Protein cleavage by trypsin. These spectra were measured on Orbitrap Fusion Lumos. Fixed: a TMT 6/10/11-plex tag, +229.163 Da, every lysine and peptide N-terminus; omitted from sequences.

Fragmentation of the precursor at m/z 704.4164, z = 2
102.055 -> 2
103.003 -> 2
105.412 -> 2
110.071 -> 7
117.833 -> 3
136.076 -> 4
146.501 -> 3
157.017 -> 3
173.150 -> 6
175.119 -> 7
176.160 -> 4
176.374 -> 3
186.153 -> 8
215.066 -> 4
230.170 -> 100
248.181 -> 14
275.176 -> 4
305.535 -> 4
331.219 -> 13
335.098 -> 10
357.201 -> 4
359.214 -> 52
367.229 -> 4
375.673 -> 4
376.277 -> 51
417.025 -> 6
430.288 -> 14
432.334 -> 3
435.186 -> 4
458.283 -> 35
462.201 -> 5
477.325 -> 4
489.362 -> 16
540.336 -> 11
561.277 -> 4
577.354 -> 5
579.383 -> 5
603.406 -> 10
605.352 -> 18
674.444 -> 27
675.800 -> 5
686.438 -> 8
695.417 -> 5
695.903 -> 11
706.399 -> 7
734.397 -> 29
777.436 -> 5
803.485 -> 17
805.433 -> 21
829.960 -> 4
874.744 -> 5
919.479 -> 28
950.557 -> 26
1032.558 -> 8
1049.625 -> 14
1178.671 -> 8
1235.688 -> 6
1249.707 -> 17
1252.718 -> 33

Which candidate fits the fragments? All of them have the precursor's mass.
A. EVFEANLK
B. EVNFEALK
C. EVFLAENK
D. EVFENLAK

Answer: A
Tally of matched b and y ions: 14 for A, 8 for B, 8 for C and 10 for D.

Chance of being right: 99%
Matched peaks: 102.06 E immonium; 230.17 tag ion; 331.22 a1; 359.21 b1; 376.28 y1; 430.29 a2; 458.28 b2; 462.20 internal FEAN; 489.36 y2; 577.35 a3; 603.41 y3; 605.35 b3; 674.44 y4; 695.42 precursor-H2O^2+; 695.90 precursor-NH3^2+; 706.40 a4; 734.40 b4; 777.44 a5; 803.49 y5; 805.43 b5; 919.48 b6; 950.56 y6; 1032.56 b7; 1049.63 y7